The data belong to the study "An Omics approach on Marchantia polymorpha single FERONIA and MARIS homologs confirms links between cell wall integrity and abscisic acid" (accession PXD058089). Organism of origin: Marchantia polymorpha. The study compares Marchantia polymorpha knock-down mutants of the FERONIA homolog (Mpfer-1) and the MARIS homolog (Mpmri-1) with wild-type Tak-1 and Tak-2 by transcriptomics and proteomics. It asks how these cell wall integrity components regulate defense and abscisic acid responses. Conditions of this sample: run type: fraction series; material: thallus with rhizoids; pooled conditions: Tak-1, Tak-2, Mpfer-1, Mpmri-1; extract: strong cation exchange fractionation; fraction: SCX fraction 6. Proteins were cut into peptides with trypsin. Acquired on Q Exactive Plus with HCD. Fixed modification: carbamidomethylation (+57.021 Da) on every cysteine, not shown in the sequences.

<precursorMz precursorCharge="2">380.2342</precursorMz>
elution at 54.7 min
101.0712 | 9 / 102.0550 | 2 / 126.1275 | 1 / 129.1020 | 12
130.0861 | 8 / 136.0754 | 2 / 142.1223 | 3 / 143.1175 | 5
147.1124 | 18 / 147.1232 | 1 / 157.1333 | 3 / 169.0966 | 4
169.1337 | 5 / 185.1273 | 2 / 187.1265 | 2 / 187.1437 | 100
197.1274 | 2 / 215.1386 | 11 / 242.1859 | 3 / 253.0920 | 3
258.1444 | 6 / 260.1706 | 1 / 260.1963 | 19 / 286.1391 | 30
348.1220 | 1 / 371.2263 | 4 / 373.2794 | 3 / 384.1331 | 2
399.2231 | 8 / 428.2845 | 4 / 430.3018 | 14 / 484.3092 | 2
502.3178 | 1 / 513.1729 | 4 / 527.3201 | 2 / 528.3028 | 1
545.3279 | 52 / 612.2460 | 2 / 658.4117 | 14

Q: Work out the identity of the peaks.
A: 129.1020 y1-H2O+ | 130.0861 y1-NH3+ | 147.1124 y1+ | 187.1437 a2+ | 197.1274 b2-H2O+ | 215.1386 b2+ | 242.1859 y2-H2O+ | 260.1963 y2+ | 286.1391 int LDG | 371.2263 p-H2O++ | 373.2794 y3+ | 399.2231 int LDGL | 430.3018 y4+ | 527.3201 y5-H2O+ | 528.3028 y5-NH3+ | 545.3279 y5+ | 658.4117 y6+

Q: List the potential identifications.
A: TLDGLIK, 99%